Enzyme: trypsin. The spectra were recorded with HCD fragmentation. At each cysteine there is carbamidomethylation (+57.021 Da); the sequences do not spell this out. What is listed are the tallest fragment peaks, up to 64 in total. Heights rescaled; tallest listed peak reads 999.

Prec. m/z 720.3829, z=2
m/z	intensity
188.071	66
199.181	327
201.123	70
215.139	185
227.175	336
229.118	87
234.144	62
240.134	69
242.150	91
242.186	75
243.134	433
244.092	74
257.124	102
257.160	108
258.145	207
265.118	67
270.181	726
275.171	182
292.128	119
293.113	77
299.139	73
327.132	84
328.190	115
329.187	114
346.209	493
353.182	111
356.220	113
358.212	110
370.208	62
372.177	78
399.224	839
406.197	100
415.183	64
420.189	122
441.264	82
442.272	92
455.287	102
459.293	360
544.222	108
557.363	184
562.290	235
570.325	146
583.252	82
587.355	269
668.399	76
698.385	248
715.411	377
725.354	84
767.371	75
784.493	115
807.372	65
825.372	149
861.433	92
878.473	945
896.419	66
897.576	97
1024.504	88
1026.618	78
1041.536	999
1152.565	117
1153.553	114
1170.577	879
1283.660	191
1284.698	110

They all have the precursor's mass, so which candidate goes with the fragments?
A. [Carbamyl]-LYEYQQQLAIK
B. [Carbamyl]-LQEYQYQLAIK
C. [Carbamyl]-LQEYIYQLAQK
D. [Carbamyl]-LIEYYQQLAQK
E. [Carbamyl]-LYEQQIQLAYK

Option D. Matched ions (b and y): 1 for A, 1 for B, 5 for C, 14 for D and 1 for E.

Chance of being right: 99%
Assignments: 215.14 = int(IE-CO) | 242.15 = int(QL) | 242.19 = a2 | 243.13 = int(IE) | 257.12 = int(QQ) | 257.16 = y2-H2O | 258.15 = y2-NH3 | 265.12 = int(EY-CO) | 270.18 = b2 | 275.17 = y2 | 292.13 = int(YQ) | 293.11 = int(EY) | 299.14 = int(YY-CO) | 327.13 = int(YY) | 346.21 = y3 | 358.21 = y6^2+ | 370.21 = int(QQL) | 399.22 = b3 | 406.20 = int(IEY) | 420.19 = int(YQQ) | 442.27 = y4-NH3 | 459.29 = y4 | 562.29 = b4 | 570.33 = y5-NH3 | 583.25 = int(YYQQ) | 587.36 = y5 | 698.39 = y6-NH3 | 715.41 = y6 | 725.35 = b5 | 878.47 = y7 | 1024.50 = y8-NH3 | 1041.54 = y8 | 1152.57 = y9-H2O | 1153.55 = y9-NH3 | 1170.58 = y9 | 1283.66 = y10